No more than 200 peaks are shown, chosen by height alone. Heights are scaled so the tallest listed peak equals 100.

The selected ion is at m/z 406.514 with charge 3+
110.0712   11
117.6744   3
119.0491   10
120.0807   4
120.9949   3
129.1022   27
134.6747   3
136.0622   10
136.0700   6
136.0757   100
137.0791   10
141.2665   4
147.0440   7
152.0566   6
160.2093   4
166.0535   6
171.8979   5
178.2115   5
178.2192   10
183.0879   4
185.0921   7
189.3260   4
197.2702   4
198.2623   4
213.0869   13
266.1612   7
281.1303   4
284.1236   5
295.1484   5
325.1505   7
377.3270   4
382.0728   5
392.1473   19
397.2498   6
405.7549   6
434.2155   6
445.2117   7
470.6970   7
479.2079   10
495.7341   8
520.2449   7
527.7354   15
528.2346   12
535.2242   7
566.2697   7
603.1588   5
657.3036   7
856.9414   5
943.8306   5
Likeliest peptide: YPDANHKPEM[Oxidation] [99%]
Modified residues: oxidation on M10
Calculated monoisotopic mass: 1216.5183 Da
Intensity explained: 56%
Bond coverage: 6 of 9
Taxon: Homo sapiens
Residues whose order the peaks leave open: D3-N5, P8-E9
Marked peaks:
110.0712 → Imm-H
136.0757 → Imm-Y
137.0791 → Imm-Y 13C
166.0535 → y1
185.0921 → int. PD-CO
213.0869 → int. PD
266.1612 → int. HK
284.1236 → int. PDA
392.1473 → y3
470.6970 → y8-NH3(2+)
479.2079 → y8(2+)
495.7341 → y9-CH4SO(2+)
520.2449 → y4
527.7354 → y9(2+)
528.2346 → y9(2+) 13C
535.2242 → int. PDANH
657.3036 → y5

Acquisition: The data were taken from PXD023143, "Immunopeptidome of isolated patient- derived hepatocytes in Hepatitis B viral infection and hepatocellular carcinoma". The sample is from Homo sapiens. Recorded for this sample: extract: HLA-I bound peptides (immunoprecipitation). The spectra come from peptides that were not subjected to protease digestion. Peptides were fragmented with HCD and the spectra were recorded on Orbitrap Fusion Lumos.